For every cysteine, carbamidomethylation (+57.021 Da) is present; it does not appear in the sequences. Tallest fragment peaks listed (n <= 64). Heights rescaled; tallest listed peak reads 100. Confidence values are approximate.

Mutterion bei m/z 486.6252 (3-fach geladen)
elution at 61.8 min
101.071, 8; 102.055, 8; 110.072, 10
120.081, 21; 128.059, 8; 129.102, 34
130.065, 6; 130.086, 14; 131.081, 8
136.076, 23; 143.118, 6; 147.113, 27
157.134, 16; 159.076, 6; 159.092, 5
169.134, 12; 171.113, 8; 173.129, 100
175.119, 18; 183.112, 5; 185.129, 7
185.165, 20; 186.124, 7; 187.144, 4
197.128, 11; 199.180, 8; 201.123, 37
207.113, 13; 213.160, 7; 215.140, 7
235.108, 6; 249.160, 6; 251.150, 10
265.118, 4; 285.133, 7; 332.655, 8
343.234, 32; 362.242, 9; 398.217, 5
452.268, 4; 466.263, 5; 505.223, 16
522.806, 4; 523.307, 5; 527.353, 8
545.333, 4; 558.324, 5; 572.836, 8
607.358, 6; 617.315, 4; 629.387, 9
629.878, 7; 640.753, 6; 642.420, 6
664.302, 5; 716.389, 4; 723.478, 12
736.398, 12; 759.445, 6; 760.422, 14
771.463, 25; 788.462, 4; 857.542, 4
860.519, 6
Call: TVLHFHPVLAPVK (99%)
Modified residues: none; Calculated monoisotopic mass: 1456.8555 Da; Bond coverage: 7 of 12; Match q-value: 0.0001; Measured neutral mass: 1456.854 Da
Marked peaks: [(110.072, "imm(H)"), (120.081, "imm(F)"), (129.102, "y1-18"), (130.086, "y1-17"), (147.113, "y1"), (157.134, "internal LA-28"), (169.134, "internal PV-28"), (173.129, "a2"), (183.112, "b2-18"), (185.129, "internal LA"), (185.165, "internal VL-28"), (197.128, "internal PV"), (201.123, "b2"), (213.160, "internal VL"), (251.150, "internal LH"), (285.133, "internal HF"), (343.234, "y3"), (362.242, "y7(2+)"), (398.217, "internal LHF"), (466.263, "b8(2+)"), (522.806, "b9(2+)"), (523.307, "b9(2+)+i"), (527.353, "y5"), (558.324, "b10(2+)"), (572.836, "y10(2+)"), (723.478, "y7")]

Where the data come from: The protease here was trypsin.